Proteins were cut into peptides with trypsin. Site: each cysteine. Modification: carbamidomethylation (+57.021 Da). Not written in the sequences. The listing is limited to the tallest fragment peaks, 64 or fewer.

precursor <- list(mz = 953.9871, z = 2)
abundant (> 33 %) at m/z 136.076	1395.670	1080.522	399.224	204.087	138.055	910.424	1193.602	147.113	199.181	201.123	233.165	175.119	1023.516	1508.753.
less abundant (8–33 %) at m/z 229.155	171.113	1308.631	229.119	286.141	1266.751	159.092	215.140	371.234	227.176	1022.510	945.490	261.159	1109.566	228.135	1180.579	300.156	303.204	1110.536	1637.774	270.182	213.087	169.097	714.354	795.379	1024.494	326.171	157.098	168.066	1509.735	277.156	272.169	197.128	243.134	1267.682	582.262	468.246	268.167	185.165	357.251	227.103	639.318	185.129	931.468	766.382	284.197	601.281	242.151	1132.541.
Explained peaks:
y1 +K 147.113
y3 +GV 303.204
y7 795.379
y8 +D 910.424
y9 +L 1023.516
y10 +G 1080.522
y11 +L 1193.602
y12 +D 1308.631
y13 +S 1395.670
y14 +I 1508.753
y15 +E 1637.774
b2 +IG 171.113
b3 +V 270.182
b4 +E 399.224
b7 +ISD 714.354
y2-NH3 229.155
p-NH3++ 945.490
internal LGL 284.197
internal GVE 286.141
Leading candidate: IGVEISDLGLDEFSEGVK
ID confidence: 99%
Molecular formula: C84H135N19O31
Calculated mass: 1905.9571 Da
Mass error: +1.3 ppm
Neutral mass: 1905.960 Da
Order not fixed by the main ion series: I1-G2, E12-E15, G16-V17